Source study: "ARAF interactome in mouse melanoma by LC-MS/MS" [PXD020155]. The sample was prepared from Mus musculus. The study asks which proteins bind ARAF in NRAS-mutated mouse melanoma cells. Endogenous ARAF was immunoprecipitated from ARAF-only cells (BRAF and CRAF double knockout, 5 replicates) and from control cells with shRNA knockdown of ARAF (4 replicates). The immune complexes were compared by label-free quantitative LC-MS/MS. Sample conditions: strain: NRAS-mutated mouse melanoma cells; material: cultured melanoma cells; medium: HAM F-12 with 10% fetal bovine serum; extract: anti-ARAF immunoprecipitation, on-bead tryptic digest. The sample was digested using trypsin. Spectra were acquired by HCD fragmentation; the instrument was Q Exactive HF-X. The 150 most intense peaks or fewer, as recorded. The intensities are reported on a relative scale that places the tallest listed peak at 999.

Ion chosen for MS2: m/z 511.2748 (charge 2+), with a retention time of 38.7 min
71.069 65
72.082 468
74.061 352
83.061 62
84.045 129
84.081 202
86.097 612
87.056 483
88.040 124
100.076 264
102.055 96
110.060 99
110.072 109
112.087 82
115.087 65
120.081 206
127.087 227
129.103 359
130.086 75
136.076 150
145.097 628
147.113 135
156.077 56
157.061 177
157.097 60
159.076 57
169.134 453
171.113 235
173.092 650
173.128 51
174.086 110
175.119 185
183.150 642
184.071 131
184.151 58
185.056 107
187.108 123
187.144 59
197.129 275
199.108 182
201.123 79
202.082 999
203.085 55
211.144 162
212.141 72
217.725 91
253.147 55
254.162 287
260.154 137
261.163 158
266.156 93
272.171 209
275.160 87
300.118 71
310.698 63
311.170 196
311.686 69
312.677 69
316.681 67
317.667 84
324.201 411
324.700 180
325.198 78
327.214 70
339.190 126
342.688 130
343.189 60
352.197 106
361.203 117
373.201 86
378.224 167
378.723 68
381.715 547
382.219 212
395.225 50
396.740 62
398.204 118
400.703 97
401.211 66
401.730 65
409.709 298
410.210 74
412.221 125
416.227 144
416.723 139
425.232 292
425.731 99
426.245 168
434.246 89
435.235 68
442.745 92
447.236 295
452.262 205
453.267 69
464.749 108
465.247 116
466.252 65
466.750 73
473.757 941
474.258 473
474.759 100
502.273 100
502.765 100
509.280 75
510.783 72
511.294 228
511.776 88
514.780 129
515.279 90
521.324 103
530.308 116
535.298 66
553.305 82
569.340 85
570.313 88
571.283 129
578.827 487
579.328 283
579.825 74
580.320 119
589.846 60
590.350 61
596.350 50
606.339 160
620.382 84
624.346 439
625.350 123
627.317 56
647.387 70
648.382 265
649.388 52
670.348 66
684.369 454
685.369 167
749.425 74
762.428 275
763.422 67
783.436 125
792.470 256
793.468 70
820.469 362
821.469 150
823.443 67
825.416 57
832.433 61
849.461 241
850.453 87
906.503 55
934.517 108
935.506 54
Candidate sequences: {"SPVQPPSGPR": 0.80}
Neutral mass: 1020.535 Da
Annotated peaks:
immonium V: 72.08
immonium Q-NH3: 84.05
immonium R-NH3: 112.09
a_2: 157.10
y_1: 175.12
y_2-H2O: 254.16
b_3-H2O: 266.16
y_2: 272.17
b_4: 412.22
y_4: 416.23
prec-H2O++: 502.27
prec-NH3++: 502.77
b_5: 509.28
b_6: 606.34
y_9: 934.52